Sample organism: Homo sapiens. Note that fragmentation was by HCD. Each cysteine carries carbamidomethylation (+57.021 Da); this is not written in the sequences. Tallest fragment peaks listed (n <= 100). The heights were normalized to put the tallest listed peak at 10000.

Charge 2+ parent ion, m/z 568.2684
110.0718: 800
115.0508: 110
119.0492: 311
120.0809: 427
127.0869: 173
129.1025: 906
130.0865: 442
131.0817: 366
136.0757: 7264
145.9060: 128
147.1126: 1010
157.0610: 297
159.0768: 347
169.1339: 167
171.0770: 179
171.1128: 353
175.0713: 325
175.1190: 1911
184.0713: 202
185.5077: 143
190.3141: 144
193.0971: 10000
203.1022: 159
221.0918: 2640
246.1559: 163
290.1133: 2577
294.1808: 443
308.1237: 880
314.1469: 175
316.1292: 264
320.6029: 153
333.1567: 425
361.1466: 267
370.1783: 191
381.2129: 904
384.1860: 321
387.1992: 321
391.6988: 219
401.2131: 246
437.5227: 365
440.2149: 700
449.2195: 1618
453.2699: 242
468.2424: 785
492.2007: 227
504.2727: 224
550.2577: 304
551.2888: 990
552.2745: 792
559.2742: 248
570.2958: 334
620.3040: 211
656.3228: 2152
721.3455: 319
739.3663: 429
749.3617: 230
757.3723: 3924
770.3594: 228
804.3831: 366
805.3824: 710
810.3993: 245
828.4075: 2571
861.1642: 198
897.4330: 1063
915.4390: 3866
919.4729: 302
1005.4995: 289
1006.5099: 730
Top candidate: GYSATSTSSFK
Estimated confidence: 99%
Mods: none; Calculated mass: 1134.5193 Da; Explained intensity: 75%; Bond coverage: 8 of 10; Protein: Ceramide transfer protein (CERT1, Q9Y5P4); Protein positions: 142-152
Fragment ions: 120.0809 [imm. F], 129.1025 [y1-H2O], 130.0865 [y1-NH3], 131.0817 [internal SA-CO], 136.0757 [imm. Y], 147.1126 [y1], 157.0610 [internal SS-H2O], 159.0768 [internal SA], 175.0713 [internal SS], 193.0971 [a2], 221.0918 [b2], 290.1133 [b3-H2O], 294.1808 [y2], 308.1237 [b3], 361.1466 [b4-H2O], 381.2129 [y3], 449.2195 [y9-H2O^2+], 468.2424 [y4], 656.3228 [y6], 739.3663 [y7-H2O], 757.3723 [y7], 810.3993 [y8-H2O], 828.4075 [y8], 897.4330 [y9-H2O], 915.4390 [y9]